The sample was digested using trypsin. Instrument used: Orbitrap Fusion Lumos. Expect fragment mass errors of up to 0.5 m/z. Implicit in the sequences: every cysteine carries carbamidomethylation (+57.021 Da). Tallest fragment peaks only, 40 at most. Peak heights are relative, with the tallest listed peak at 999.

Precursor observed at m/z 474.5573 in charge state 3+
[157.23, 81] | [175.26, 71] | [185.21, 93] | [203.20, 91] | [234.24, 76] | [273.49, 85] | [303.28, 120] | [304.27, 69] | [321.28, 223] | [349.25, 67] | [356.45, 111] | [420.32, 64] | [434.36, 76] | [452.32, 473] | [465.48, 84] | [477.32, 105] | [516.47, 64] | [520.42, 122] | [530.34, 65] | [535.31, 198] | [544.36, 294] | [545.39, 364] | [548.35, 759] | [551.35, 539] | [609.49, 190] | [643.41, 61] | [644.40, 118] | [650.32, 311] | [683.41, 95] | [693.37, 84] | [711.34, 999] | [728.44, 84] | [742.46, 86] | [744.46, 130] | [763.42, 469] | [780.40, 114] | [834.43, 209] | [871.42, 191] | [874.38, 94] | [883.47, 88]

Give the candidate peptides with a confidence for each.
KAYGGAYCVMSSK
Conf.: very strong

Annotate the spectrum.
y2 234.24; y3-H2O 303.28; y3 321.28; y6++ or b7++ 356.45; b4 420.32; y4-H2O 434.36; y4 452.32; b5 477.32; b6 548.35; y5 551.35; b7-H2O or y6-H2O 693.37; y6 711.34; b8 871.42; y7 874.38